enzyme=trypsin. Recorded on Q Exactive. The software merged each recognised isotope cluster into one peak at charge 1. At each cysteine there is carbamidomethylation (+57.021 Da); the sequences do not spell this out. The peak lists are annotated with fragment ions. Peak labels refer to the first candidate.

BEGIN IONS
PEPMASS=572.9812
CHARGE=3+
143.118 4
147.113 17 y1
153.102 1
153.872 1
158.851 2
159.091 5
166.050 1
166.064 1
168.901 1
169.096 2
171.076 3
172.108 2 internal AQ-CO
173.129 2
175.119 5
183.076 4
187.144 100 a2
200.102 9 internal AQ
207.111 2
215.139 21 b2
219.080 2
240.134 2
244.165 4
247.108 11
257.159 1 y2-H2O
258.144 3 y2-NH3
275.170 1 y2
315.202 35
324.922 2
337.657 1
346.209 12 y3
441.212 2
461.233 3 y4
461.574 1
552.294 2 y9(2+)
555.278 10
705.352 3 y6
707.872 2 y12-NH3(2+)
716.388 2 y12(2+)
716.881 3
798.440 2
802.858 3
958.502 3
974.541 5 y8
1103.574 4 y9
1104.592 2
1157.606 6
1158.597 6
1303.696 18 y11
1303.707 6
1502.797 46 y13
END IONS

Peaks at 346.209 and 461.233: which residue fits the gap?
Here the gap is 115.024, a match for asparagine (N) with deamidation with its residue mass of 115.027.

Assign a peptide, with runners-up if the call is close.
#1 TLAQSIELRPFN(+0.98)AQK (secure)

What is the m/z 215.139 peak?
For m/z 215.139, the assignment is b2: the first 2 residues (TL), charge 1+.